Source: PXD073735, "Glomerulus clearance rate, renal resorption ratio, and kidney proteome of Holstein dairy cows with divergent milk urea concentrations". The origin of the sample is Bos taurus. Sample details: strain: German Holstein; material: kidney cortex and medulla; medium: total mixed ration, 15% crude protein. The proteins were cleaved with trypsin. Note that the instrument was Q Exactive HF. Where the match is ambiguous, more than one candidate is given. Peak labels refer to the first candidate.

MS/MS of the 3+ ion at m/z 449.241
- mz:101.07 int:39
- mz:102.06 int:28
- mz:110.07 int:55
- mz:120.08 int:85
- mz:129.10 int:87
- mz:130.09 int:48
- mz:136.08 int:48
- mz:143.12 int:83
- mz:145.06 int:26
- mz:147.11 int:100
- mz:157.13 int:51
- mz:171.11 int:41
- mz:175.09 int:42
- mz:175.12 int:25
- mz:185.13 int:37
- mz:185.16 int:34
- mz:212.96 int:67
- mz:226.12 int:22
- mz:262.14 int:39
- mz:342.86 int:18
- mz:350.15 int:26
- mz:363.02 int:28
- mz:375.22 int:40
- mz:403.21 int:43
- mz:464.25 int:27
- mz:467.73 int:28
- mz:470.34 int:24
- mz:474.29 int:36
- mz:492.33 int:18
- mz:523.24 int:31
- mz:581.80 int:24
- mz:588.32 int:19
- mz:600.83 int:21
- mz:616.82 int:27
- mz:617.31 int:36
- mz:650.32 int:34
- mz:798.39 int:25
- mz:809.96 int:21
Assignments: 101.07 -> Imm-Q, 110.07 -> Imm-H, 120.08 -> Imm-F, 129.10 -> y1-H2O, 130.09 -> y1-NH3, 147.11 -> y1, 157.13 -> a2, 185.13 -> b2, 464.25 -> y4, 467.73 -> y7++, 523.24 -> y8-NH3++, 616.82 -> y10++, 617.31 -> y10++ iso1, 650.32 -> y5
Potential peptides:
  IAVQHFWGM[+15.9949]LK - 99%
Mods: oxidation on M9
Taxon: Bos taurus
Neutral mass: 1344.701 Da